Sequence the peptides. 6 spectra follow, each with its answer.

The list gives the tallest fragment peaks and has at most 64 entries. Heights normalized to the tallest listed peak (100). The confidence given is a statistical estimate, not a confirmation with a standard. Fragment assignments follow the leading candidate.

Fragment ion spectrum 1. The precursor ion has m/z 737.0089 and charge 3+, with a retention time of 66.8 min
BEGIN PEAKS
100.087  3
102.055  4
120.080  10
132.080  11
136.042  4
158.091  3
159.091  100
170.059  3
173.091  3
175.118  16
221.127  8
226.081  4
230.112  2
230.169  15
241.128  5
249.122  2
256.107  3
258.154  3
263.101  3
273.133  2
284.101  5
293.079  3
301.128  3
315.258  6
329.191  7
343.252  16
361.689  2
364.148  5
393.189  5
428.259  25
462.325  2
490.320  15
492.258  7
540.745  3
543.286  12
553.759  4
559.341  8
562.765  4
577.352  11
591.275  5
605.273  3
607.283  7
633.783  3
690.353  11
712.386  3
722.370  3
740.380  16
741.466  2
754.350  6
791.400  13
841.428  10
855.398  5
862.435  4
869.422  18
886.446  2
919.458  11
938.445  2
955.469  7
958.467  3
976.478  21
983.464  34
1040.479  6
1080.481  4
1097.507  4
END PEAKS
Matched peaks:
mz,ion
175.118,y1 +R
393.189,y3 +AM[+15.9949]
492.258,y4 +V
607.283,y5 +D
754.350,y6 +F
855.398,y7 +T
1040.479,y10 +GGA
343.252,b1 +[+229.1629]-L
490.320,b2 +F
577.352,b3 +S
740.380,b4 +M[+31.9898]
869.422,b5 +E
983.464,b6 +N
158.091,y1-NH3
258.154,y2-CH4SO
329.191,y3-CH4SO
428.259,y4-CH4SO
543.286,y5-CH4SO
690.353,y6-CH4SO
791.400,y7-CH4SO
862.435,y8-CH4SO
919.458,y9-CH4SO
976.478,y10-CH4SO
605.273,y11-NH3(2+)
559.341,b3-H2O
722.370,b4-H2O
315.258,a1
462.325,a2
712.386,a4
841.428,a5
955.469,a6
173.091,internal AT
221.127,internal TF-CO
230.112,internal GAT
249.122,internal TF
263.101,internal FD
273.133,internal NW-CO
293.079,internal M[+31.9898]E
301.128,internal NW
364.148,internal TFD
102.055,immonium E
120.080,immonium F
159.091,immonium W
230.169,cleaved tag
Putative IDs: {"[+229.1629]-LFSM[+31.9898]ENWGGATFDVAM[+15.9949]R": "90%"}
Modified residues: a TMT 6/10/11-plex tag on the N-terminus, dioxidation on M4 and oxidation on M16; Elemental formula: C94[13C]4H146N23[15N]O30S2; Mass error: -6.1 ppm

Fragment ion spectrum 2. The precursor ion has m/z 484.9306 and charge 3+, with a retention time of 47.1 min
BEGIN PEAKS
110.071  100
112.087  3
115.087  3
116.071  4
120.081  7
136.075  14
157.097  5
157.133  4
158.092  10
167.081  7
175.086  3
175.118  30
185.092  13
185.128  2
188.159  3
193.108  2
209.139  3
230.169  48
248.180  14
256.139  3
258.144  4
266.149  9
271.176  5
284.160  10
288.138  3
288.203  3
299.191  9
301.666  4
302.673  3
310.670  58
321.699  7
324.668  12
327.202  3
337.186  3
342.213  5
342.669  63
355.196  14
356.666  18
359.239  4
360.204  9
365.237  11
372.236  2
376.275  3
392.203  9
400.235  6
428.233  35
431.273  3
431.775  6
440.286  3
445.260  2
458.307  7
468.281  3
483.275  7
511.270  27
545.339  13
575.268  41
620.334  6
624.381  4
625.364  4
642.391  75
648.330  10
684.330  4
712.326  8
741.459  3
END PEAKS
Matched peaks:
mz,ion
175.118,y1 +R
288.203,y2 +L
359.239,y3 +A
458.307,y4 +V
545.339,y5 +S
642.391,y6 +P
321.699,y6(2+)
741.459,y7 +V
299.191,b1 +[+229.1629]-S[-18.0106]
428.233,b2 +E
575.268,b3 +M[+15.9949]
712.326,b4 +H
356.666,b4(2+)
158.092,y1-NH3
271.176,y2-NH3
342.213,y3-NH3
624.381,y6-H2O
625.364,y6-NH3
511.270,b3-CH4SO
648.330,b4-CH4SO
400.235,a2
684.330,a4
157.097,internal PS-CO
157.133,internal AL-CO
167.081,internal PS-H2O
185.092,internal PS
185.128,internal AL
258.144,internal SVA
266.149,internal VPS-H2O
284.160,internal VPS
355.196,internal PSVA
468.281,internal PSVAL
110.071,immonium H
112.087,immonium R-NH3
230.169,cleaved tag
Putative IDs: {"[+229.1629]-S[-18.0106]EM[+15.9949]HVPSVALR": "85%", "other": "15%"}
Modified residues: a TMT 6/10/11-plex tag on the N-terminus, dehydration on S1 and oxidation on M3; Elemental formula: C60[13C]4H106N17[15N]O18S; Mass error: -4.0 ppm

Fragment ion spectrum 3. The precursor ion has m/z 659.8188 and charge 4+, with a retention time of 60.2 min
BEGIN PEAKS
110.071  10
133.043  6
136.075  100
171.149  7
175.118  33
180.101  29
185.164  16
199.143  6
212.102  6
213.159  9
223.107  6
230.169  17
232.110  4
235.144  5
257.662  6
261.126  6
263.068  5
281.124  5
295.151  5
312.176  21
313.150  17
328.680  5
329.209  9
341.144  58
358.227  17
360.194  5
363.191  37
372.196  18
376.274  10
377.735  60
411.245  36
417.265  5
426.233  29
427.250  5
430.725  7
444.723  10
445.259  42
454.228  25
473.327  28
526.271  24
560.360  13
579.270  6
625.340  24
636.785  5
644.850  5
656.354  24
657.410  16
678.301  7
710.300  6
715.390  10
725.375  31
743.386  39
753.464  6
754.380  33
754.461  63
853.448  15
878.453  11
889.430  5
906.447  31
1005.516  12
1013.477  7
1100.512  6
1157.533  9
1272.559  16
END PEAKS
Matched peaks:
mz,ion
175.118,y1 +R
312.176,y2 +H
411.245,y3 +V
526.271,y4 +D
625.340,y5 +V
754.380,y6 +E
853.448,y7 +V
1013.477,y8 +C[+57.0215]
1100.512,y9 +S
1157.533,y10 +G
579.270,y10(2+)
1272.559,y11 +N[+0.9840]
636.785,y11(2+)
710.300,y12(2+) +M[+15.9949]
358.227,b1 +[+229.1629]-Q
445.259,b2 +S
656.354,b4 +PN
743.386,b5 +S
906.447,b6 +Y
1005.516,b7 +V
295.151,y2-NH3
678.301,y12-CH4SO(2+)
427.250,b2-H2O
725.375,b5-H2O
417.265,a2
715.390,a5
878.453,a6
171.149,internal VV-CO
185.164,internal VI-CO
199.143,internal VV
212.102,internal PN
213.159,internal VI
261.126,internal IM[+15.9949]
263.068,internal M[+15.9949]N[+0.9840]
360.194,internal VIM[+15.9949]
110.071,immonium H
133.043,immonium C(cam)
136.075,immonium Y
230.169,cleaved tag
Putative IDs: {"[+229.1629]-QSPNSYVVIM[+15.9949]N[+0.9840]GSC[+57.0215]VEVDVHR": "99%"}
Modified residues: a TMT 6/10/11-plex tag on the N-terminus, oxidation on M10, deamidation on N11 and carbamidomethylation on C14; Elemental formula: C108[13C]4H179N30[15N]O38S2; Mass error: -4.3 ppm; Taxon: Mus musculus

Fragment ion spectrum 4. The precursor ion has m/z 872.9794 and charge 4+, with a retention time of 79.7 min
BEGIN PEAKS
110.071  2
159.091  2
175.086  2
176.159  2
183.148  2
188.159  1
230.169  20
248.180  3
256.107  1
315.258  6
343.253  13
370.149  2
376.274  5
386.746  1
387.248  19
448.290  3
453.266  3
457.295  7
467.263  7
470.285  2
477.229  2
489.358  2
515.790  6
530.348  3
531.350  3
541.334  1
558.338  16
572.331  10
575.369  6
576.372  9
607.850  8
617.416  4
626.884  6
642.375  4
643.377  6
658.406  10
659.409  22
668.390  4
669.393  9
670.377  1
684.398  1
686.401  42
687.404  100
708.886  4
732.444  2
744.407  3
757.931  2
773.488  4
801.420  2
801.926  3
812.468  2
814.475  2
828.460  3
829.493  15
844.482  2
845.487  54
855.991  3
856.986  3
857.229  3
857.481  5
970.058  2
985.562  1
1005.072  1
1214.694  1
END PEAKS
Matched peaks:
mz,ion
376.274,y1 +K[+229.1629]
489.358,y2 +L
617.416,y3 +Q
732.444,y4 +D
626.884,y6(2+) +YK[+229.1629]
684.398,y7(2+) +D
757.931,y8(2+) +F
814.475,y9(2+) +L
773.488,b3 +[+229.1629]-K[+229.1629]AD
387.248,b3(2+)
467.263,b4(2+) +C[+57.0215]
515.790,b5(2+) +P
572.331,b6(2+) +I
1214.694,b7 +A
607.850,b7(2+)
708.886,b8(2+) +W[+15.9949]
744.407,b9(2+) +A
801.420,b10(2+) +N
856.986,prec-CH4SO(4+)
159.091,immonium W
230.169,cleaved tag
801.926,b10(2+) isotope
857.229,prec-CH4SO(4+) isotope
857.481,prec-CH4SO(4+) 2nd isotope
Putative IDs: {"[+229.1629]-K[+229.1629]ADC[+57.0215]PIAW[+15.9949]ANLM[+15.9949]LFDYK[+229.1629]DQLK[+229.1629]": "90%"}
Modified residues: a TMT 6/10/11-plex tag on the N-terminus, a TMT 6/10/11-plex tag on K1, carbamidomethylation on C4, oxidation on W8, oxidation on M12, a TMT 6/10/11-plex tag on K17 and a TMT 6/10/11-plex tag on K21; Elemental formula: C148[13C]16H258N32[15N]4O42S2; Mass error: -3.8 ppm

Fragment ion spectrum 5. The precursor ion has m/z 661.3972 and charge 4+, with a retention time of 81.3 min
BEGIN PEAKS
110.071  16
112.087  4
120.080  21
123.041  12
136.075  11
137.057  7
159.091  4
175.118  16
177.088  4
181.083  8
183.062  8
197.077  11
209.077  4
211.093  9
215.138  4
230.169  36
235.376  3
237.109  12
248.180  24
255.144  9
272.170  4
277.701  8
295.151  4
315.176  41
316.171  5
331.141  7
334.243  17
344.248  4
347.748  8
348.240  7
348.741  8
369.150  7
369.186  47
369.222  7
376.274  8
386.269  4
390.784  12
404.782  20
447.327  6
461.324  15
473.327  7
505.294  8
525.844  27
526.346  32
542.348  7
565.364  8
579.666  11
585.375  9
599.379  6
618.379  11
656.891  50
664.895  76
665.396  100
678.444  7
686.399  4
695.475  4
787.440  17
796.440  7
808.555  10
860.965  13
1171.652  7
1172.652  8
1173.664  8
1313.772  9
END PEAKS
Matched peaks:
mz,ion
175.118,y1 +R
272.170,y2 +P
787.440,y7
664.895,y10(2+) +PSK[+229.1629]
386.269,b1 +[+229.1629]-R
695.475,b4 +PVL
348.240,b4(2+)
808.555,b5 +L
404.782,b5(2+)
461.324,b6(2+) +I
525.844,b7(2+) +E
599.379,b8(2+) +F
656.891,b9(2+) +D
255.144,y2-NH3
565.364,b3-NH3
678.444,b4-NH3
542.348,internal PSK[+229.1629]
112.087,immonium R-NH3
120.080,immonium F
230.169,cleaved tag
348.741,b4(2+) isotope
526.346,b7(2+) isotope
665.396,y10(2+) isotope
Putative IDs: {"[+229.1629]-RPVLLIEFDPSK[+229.1629]PFSLAPR selected as M+2": "99%"}
Modified residues: a TMT 6/10/11-plex tag on the N-terminus and a TMT 6/10/11-plex tag on K12; Elemental formula: C119[13C]8H204N28[15N]2O30; Taxon: Mus musculus

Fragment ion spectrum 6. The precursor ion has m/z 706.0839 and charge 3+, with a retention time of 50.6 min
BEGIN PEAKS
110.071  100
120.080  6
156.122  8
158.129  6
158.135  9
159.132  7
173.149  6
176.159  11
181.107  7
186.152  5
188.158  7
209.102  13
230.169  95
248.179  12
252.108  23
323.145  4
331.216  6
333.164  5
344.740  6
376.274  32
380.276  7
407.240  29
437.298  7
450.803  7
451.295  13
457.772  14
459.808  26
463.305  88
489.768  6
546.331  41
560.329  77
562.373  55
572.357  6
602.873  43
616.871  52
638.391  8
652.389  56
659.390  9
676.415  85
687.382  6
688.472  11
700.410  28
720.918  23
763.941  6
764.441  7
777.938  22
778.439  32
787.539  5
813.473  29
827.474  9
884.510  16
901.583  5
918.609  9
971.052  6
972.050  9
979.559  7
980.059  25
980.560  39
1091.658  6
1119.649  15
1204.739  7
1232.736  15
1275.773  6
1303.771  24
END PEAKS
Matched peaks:
mz,ion
376.274,y1 +K[+229.1629]
463.305,y2 +S
562.373,y3 +V
676.415,y4 +N
813.473,y5 +H
407.240,y5(2+)
884.510,y6 +A
331.216,b1 +[+229.1629]-T
688.472,b2 +K[+229.1629]
344.740,b2(2+)
787.539,b3 +V
901.583,b4 +N
451.295,b4(2+)
1119.649,b5 +W[+31.9898]
560.329,b5(2+)
1232.736,b6 +L
616.871,b6(2+)
1303.771,b7 +A
652.389,b7(2+)
720.918,b8(2+) +H
777.938,b9(2+) +N
827.474,b10(2+) +V
659.390,y4-NH3
980.560,y7-NH3
1091.658,a5
1204.739,a6
1275.773,a7
700.410,prec-NH3(3+)
181.107,internal AH-CO
209.102,internal AH
252.108,internal HN
323.145,internal AHN
110.071,immonium H
230.169,cleaved tag
778.439,b9(2+) isotope
Putative IDs: {"[+229.1629]-TK[+229.1629]VNW[+31.9898]LAHNVSK[+229.1629]": "90%"}
Modified residues: a TMT 6/10/11-plex tag on the N-terminus, a TMT 6/10/11-plex tag on K2, dioxidation on W5 and a TMT 6/10/11-plex tag on K12; Elemental formula: C87[13C]12H161N22[15N]3O25; Mass error: -5.2 ppm

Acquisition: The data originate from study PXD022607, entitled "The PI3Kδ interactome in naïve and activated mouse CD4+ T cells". The analysed material came from Mus musculus. Experimental condition: material: CD4+ T cell blasts; extract: streptavidin affinity purification; mixed: p110δ-AviTag vs control pull-down, unstimulated vs TCR-stimulated. The sample was digested using trypsin. Spectra were acquired by HCD fragmentation; the instrument was Q Exactive Plus.